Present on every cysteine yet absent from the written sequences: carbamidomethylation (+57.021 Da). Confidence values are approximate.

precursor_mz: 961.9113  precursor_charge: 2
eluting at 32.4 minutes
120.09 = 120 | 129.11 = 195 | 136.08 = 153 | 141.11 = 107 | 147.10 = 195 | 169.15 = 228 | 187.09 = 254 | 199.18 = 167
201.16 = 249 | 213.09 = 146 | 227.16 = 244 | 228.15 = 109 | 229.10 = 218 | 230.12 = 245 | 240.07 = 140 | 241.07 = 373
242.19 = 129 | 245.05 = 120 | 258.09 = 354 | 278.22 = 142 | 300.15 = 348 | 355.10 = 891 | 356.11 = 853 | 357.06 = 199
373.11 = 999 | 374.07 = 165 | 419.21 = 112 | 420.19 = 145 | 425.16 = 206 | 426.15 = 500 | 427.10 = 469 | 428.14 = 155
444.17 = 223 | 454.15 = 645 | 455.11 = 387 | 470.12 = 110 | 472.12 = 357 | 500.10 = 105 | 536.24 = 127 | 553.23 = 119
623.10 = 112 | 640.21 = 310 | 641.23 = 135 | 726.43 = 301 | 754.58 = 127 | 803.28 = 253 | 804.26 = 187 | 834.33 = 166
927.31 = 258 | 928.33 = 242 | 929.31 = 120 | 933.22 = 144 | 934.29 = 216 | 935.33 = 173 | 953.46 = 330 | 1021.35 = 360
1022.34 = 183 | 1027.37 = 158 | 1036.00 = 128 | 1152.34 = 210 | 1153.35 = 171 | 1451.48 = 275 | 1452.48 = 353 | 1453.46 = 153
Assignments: y1 +K at 147.10, y2 +M at 278.22, y3 +F at 425.16, y4 +Q at 553.23, y6 +YS at 803.28, y7 +M at 934.29, y8 +S at 1021.35, y9 +M at 1152.34, y12 +PAM at 1451.48, y12²⁺ at 726.43, b2 +QE at 258.09, b3 +D at 373.11, b4 +V at 472.12, y1-H2O at 129.11, y4-NH3 at 536.24, b2-H2O at 240.07, b2-NH3 at 241.07, b3-H2O at 355.10, b4-H2O at 454.15, b6-NH3 at 623.10, a2 at 230.12, a4 at 444.17, y5 or b6 at 640.21, Imm-F at 120.09, Imm-Y at 136.08, b3+i at 374.07, y8+i at 1022.34, y9+i at 1153.35
Proposed peptide: QEDVPAMMSMYSQFMK (very high, 99%)
PTMs: none | Precursor error: -0.1 ppm | Bonds covered: 11 of 15 | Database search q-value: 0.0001 | Observed mass: 1921.808 Da | Order not shown by the fragments: Q1-E2, P5-M7, Y11-S12

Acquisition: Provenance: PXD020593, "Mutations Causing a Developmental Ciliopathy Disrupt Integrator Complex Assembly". Organisms in this study: Drosophila melanogaster and Homo sapiens. Sample details: strain: S2. The protein sample was treated with trypsin for digestion. Instrument: Orbitrap Fusion. Expect fragment mass errors of up to 0.5 m/z.